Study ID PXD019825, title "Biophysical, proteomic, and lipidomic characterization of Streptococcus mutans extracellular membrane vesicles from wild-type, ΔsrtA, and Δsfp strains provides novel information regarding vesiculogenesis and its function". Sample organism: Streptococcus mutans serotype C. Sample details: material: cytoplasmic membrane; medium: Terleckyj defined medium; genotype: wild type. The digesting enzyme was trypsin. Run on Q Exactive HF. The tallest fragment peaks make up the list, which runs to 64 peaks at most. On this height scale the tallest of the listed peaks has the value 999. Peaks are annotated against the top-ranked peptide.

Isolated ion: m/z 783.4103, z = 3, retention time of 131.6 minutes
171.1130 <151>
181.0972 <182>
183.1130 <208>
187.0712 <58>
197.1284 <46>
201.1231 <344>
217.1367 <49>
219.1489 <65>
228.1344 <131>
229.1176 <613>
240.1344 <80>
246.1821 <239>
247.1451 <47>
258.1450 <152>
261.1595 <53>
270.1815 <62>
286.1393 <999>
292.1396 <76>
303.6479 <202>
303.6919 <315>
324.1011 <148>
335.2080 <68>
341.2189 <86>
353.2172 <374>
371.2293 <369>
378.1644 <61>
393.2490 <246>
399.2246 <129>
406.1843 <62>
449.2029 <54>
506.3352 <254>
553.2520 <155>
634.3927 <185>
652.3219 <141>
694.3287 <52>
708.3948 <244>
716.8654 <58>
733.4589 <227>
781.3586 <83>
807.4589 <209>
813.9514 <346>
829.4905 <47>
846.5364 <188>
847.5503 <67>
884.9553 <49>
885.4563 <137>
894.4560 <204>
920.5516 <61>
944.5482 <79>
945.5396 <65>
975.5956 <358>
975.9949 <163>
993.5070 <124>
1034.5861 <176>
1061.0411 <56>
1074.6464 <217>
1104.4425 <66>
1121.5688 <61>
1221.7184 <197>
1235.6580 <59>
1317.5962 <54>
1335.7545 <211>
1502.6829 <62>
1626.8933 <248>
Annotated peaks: 246.1821 (y2 +VK); 393.2490 (y3 +F); 197.1284 (y3 2+); 506.3352 (y4 +L); 634.3927 (y5 +Q); 733.4589 (y6 +V); 846.5364 (y7 +I); 975.5956 (y8 +E); 1074.6464 (y9 +V); 1221.7184 (y10 +F); 1335.7545 (y11 +N); 1626.8933 (y14 +PGH); 813.9514 (y14 2+); 229.1176 (b2 +LD); 286.1393 (b3 +G); 399.2246 (b4 +I); 1502.6829 (b13); 884.9553 (y15-H2O 2+); 885.4563 (y15-NH3 2+); 201.1231 (a2); 258.1450 (a3); 371.2293 (a4); 219.1489 (FV-CO internal); 228.1344 (VQ internal); 247.1451 (FV internal); 261.1595 (LF internal); 292.1396 (PGH internal); 324.1011 (YC[Carbamidomethyl] internal); 341.2189 (IVQ internal); 406.1843 (PGHN internal); 449.2029 (DGIY internal); 553.2520 (PGHNF internal); 652.3219 (PGHNFV internal)
Interpretation: LDGIYC[Carbamidomethyl]PGHNFVEIVQLFVK
Est. probability: 0.99
Mods: carbamidomethylation on C6
Mass error: +2.4 ppm
Backbone bonds with an ion: 14 of 19
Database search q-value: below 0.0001
Protein: U32 family peptidase (IGS65_004265, A0AAX1K5F0)
Position in protein: 244-263
Taxon: Streptococcus mutans
Observed mass: 2347.209 Da
Residues the ladder does not order: L1-D2, Y5-C6, P7-H9, V19-K20
Probable second peptide in the scan: GLVYDIEGNQDINLVFETIAK [z=3] - 171.1130 (b2); 270.1815 (b3); 708.3948 (y6); 807.4589 (y7); 1034.5861 (y9)